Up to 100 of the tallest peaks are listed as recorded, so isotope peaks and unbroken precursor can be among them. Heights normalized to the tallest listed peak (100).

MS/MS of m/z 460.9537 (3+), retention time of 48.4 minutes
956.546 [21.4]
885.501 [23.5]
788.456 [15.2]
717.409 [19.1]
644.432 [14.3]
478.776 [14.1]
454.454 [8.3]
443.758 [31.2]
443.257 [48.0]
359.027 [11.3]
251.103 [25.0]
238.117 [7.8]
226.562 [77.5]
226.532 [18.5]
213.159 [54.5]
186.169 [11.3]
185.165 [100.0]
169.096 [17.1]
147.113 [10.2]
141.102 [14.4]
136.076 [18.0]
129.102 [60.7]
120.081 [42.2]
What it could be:
- LVIVAPAAEIKEK - 0.99
Modifications: none
Error: +0.3 ppm
Intensity explained: 66%
Cleavages seen: 6 of 12
Protein: Glycoside hydrolase family 13 (Ferpe_1722, H9UE35)
Observed mass: 1379.839 Da
Order not shown by the fragments: L1-V2, I3-V4, A8-E12
Peak identities: 129.102 -> y1-H2O | 141.102 -> int. AP-CO | 147.113 -> y1 | 169.096 -> int. AP | 185.165 -> a2 | 186.169 -> a2 iso1 | 213.159 -> b2 | 443.257 -> y8^2 | 443.758 -> y8^2 iso1 | 478.776 -> y9^2 | 717.409 -> y6 | 788.456 -> y7 | 885.501 -> y8 | 956.546 -> y9

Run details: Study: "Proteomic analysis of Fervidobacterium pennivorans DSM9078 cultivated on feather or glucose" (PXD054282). The sample was sourced from Fervidobacterium pennivorans DSM 9078. Sample details: strain: DSM 9078; genome: CP003260. Enzyme used for proteolysis: trypsin. Acquisition instrument: Orbitrap Exploris 480.